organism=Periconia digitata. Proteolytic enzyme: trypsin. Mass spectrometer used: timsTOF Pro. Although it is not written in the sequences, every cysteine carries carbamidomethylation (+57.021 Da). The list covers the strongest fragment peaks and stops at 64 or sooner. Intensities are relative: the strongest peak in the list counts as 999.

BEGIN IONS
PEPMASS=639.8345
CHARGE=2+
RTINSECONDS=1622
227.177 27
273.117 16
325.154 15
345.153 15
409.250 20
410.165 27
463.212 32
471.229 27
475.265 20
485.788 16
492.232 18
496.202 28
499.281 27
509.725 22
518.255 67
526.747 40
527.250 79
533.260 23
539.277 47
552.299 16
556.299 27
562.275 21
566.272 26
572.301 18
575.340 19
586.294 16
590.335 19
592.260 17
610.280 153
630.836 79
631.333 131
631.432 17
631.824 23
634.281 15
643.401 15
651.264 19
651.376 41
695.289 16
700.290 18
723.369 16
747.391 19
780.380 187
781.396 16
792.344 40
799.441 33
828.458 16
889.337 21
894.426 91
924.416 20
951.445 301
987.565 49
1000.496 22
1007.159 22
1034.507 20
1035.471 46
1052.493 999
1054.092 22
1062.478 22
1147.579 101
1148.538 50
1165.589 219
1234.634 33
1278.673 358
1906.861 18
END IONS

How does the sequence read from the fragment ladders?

Precursor m/z 639.8345 at 2+ works out to 1277.654 Da neutral mass.

y-ion ladder, read starting at the C-terminus, from H2O plus a proton (19.018):
y ion 463.212: +444.194 = an unresolved gap
y ion 610.280: +147.068 = F
y ion 723.369: +113.089 = L/I
y ion 780.380: +57.011 = G
y ion 894.426: +114.046 = N
y ion 951.445: +57.019 = G
y ion 1052.493: +101.048 = T
y ion 1165.589: +113.096 = L/I
Interval from the last y ion to the full peptide (MH+): 113.07 = L/I

b series (read from the N-terminus; start 1.007, a proton):
b2 227.177: +226.170 = maybe L/I + L/I
b ion 499.281: +272.104 = an unresolved gap
b ion 556.299: +57.018 = G

From these steps alone: LLTGNGLF<444.194>. I and L are not distinguished.

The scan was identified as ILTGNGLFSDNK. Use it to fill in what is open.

SDNK accounts for the 444.194 gap (calc. 444.197).
Its calculated mass is 1277.662 Da, and the precursor gives 1277.654.

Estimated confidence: 99%
Ion assignments: y10 1052.493; y9 951.445; y11 1165.589; y7 780.380; y5 610.280; parent-NH3^2+ 631.333; y11-H2O 1147.579; y8 894.426; parent-H2O^2+ 630.836; y11-NH3 1148.538; b6-NH3 539.277; y10-NH3 1035.471; b7-H2O 651.376; y10^2+ 526.747; b8-NH3 799.441; y4 463.212; b5 499.281; b2 227.177; b6 556.299; b10-H2O 1000.496; y10-H2O 1034.507; y5-H2O 592.260; y6 723.369; int. TGN 273.117